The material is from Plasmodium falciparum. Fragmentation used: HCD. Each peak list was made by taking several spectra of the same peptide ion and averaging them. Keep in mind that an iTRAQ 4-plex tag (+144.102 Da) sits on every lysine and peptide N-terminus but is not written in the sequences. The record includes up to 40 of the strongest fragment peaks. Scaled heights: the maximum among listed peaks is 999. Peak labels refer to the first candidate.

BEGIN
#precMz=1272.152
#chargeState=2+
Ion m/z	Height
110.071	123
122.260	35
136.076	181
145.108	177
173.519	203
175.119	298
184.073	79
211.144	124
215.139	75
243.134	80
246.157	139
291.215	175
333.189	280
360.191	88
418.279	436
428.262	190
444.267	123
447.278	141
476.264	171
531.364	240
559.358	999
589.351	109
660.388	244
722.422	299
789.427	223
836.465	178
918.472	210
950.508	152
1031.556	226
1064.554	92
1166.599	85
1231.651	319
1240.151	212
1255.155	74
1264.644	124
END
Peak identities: 175.119 is y1, 476.264 is y4, 589.351 is y5, 660.388 is y6, 789.427 is y7, 918.472 is y8, 1031.556 is y9, 246.157 is b1, 333.189 is b2, 559.358 is b4, 722.422 is b5, 836.465 is b6, 950.508 is b7, 1064.554 is b8, 428.262 is b3-H2O, 418.279 is a3, 531.364 is a4, 1240.151 is parent-CH4SO^2+, 215.139 is IE-CO internal, 243.134 is IE internal, 136.076 is Y immonium, 145.108 is cleaved tag
Top candidate: TSLLYNNNTM[Oxidation]SIIEEALMGIR (prob. 99%)
Modifications: oxidation on M10; Cleavages seen: 14 of 20; Source protein: Multidrug resistance protein 1 (PF3D7_0523000, Q7K6A5); Residues: 222-242; Species: Plasmodium falciparum